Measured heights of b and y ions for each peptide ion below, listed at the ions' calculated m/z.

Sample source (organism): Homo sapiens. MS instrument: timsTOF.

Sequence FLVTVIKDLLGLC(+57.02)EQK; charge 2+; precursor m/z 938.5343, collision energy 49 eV
```text
461.276 <65> b4
560.344 <69> b5
564.245 <100> y4
673.428 <56> b6
677.329 <93> y5
734.350 <65> y6
801.523 <9> b7
847.434 <60> y7
960.518 <37> y8
1075.545 <25> y9
1203.640 <24> y10
```

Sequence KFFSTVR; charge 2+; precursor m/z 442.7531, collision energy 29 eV
```text
274.187 <9> y2
375.235 <18> y3
423.239 <31> b3
462.267 <17> y4
609.336 <58> y5
611.319 <15> b5
710.387 <15> b6
756.404 <100> y6
```

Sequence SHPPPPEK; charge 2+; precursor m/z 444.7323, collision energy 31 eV
```text
276.155 <21> y2
373.208 <51> y3
419.204 <64> b4
470.261 <100> y4
516.257 <22> b5
567.314 <64> y5
664.366 <53> y6
```

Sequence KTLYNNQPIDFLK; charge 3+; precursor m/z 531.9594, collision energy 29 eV
```text
343.234 <100> b3
407.265 <48> y3
506.297 <47> b4
522.292 <49> y4
620.340 <44> b5
635.376 <31> y5
732.429 <81> y6
734.383 <47> b6
862.442 <28> b7
```

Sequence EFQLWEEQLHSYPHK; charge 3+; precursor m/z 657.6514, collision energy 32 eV
```text
284.172 <47> y2
381.224 <45> y3
405.177 <30> b3
441.235 <45> y7²⁺
505.264 <72> y8²⁺
569.786 <48> y9²⁺
631.320 <34> y5
634.307 <55> y10²⁺
704.340 <28> b5
727.347 <54> y11²⁺
768.379 <50> y6
783.889 <100> y12²⁺
847.918 <73> y13²⁺
1267.607 <15> y10
```

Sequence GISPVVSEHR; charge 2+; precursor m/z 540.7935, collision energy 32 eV
```text
312.178 <29> y2
441.220 <10> y3
454.266 <20> b5
528.253 <100> y4
627.321 <72> y5
726.389 <34> y6
823.442 <64> y7
910.474 <21> y8
```

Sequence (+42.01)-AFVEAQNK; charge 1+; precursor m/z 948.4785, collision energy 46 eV
```text
261.156 <69> y2
389.214 <55> y3
560.271 <38> b5
688.330 <64> b6
688.362 <44> y6
802.373 <100> b7
835.431 <44> y7
```

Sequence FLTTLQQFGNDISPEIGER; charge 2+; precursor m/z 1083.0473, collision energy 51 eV
```text
361.183 <51> y3
576.339 <100> b5
700.362 <87> y6
704.398 <54> b6
787.394 <96> y7
832.456 <66> b7
1186.570 <78> y11
1333.638 <62> y12
1461.697 <68> y13
```

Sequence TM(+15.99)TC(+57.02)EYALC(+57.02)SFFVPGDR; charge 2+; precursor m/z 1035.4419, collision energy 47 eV
```text
444.220 <100> y4
543.289 <54> y5
639.211 <57> b5
690.357 <31> y6
802.275 <34> b6
837.425 <31> y7
873.312 <52> b7
924.457 <38> y8
986.396 <32> b8
1084.488 <38> y9
1197.572 <29> y10
1268.609 <38> y11
1431.673 <38> y12
```

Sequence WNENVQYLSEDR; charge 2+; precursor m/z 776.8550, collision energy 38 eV
```text
301.130 <56> b2
419.188 <76> y3
430.172 <55> b3
506.221 <59> y4
544.215 <35> b4
619.305 <76> y5
643.283 <42> b5
771.342 <30> b6
782.368 <47> y6
910.427 <82> y7
934.405 <32> b7
1009.495 <100> y8
1123.538 <34> y9
1252.580 <33> y10
1366.623 <69> y11
```